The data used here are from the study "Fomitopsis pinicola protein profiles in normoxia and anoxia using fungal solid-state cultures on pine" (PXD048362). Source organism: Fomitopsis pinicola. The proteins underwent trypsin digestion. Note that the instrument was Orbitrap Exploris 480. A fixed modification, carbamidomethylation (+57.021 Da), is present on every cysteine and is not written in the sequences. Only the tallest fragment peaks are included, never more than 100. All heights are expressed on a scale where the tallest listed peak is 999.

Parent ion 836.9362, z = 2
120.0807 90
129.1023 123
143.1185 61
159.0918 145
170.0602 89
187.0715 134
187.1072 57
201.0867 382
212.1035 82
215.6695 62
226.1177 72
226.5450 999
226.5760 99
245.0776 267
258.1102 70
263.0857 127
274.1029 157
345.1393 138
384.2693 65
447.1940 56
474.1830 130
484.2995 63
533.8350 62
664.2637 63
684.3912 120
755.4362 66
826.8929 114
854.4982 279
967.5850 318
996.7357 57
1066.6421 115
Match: AVLKIDDVIVSGEAED
Estimated confidence: 90%
Runners-up: none
Formula: C72H121N17O28 | Calculated monoisotopic mass: 1671.8567 Da | Cleavages seen: 5 of 15 | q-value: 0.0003 | Source protein: T-complex protein 1 subunit epsilon (FOMPIDRAFT_1120404, S8FIX6) | Residues the ladder does not order: A1-D7, S11-A14, E15-D16
Peak labels: 263.0857 is y2, 755.4362 is b7, 854.4982 is b8, 967.5850 is b9, 484.2995 is b9 2+, 1066.6421 is b10, 533.8350 is b10 2+, 245.0776 is y2-H2O, 143.1185 is a2, 258.1102 is internal-GEA, 274.1029 is internal-SGE, 345.1393 is internal-SGEA